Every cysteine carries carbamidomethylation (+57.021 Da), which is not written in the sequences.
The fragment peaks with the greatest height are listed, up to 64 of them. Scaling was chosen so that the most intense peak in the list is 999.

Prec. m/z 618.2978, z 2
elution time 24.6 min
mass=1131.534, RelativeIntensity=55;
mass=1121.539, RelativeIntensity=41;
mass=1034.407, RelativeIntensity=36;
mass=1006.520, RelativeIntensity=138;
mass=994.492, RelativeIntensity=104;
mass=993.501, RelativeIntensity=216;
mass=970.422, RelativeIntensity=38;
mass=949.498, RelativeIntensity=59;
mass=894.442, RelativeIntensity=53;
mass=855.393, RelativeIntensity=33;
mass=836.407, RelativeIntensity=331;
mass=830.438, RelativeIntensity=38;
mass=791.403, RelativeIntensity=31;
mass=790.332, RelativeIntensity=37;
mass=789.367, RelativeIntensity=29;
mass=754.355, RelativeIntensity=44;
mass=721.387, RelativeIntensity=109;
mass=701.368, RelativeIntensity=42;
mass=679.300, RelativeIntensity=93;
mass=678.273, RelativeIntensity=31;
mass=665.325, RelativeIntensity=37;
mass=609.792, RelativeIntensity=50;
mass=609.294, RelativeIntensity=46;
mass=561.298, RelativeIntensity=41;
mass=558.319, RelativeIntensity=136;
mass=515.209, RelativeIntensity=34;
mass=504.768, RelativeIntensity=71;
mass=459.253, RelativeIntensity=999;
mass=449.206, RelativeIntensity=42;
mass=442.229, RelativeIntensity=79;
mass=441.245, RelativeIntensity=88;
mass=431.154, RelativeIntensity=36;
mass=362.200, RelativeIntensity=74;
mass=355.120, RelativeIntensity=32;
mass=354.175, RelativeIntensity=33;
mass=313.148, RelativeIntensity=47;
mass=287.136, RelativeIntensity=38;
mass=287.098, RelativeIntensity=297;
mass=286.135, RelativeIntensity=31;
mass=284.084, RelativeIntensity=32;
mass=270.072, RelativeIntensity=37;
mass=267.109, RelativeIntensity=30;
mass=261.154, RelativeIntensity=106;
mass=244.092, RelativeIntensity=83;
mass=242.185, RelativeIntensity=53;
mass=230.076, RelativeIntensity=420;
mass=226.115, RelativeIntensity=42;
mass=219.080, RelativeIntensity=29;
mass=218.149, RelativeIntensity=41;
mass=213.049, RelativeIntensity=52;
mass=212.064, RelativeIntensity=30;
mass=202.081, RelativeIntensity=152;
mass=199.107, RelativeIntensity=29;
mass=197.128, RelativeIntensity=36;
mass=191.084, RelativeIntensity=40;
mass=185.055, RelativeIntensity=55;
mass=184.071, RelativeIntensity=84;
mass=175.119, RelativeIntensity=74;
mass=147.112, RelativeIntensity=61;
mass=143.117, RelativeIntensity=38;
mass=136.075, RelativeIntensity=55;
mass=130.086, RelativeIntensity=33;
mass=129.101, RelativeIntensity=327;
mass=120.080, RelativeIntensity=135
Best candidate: NDGLDYVPTNK
Chance of being right: 99%
Chemical formula: C53H82N14O20
Error: -1.6 ppm
Bond coverage: 10 of 10
Precursor neutral mass: 1234.581 Da
Residues the ladder does not order: none
Peak assignments:
| m/z | ion |
|---|---|
| 147.112 | y1 +K |
| 261.154 | y2 +N |
| 362.200 | y3 +T |
| 459.253 | y4 +P |
| 558.319 | y5 +V |
| 721.387 | y6 +Y |
| 836.407 | y7 +D |
| 949.498 | y8 +L |
| 1006.520 | y9 +G |
| 1121.539 | y10 +D |
| 230.076 | b2 +ND |
| 287.098 | b3 +G |
| 515.209 | b5 +LD |
| 678.273 | b6 +Y |
| 129.101 | y1-H2O |
| 130.086 | y1-NH3 |
| 441.245 | y4-H2O |
| 442.229 | y4-NH3 |
| 212.064 | b2-H2O |
| 213.049 | b2-NH3 |
| 270.072 | b3-NH3 |
| 202.081 | a2 |
| 609.294 | prec-H2O(2+) |
| 609.792 | prec-NH3(2+) |
| 197.128 | int VP |
| 199.107 | int PT |
| 313.148 | int PTN |
| 136.075 | immonium Y |

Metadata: Proteolysis: trypsin. Spectra from Orbitrap Exploris 480, fragmentation method HCD.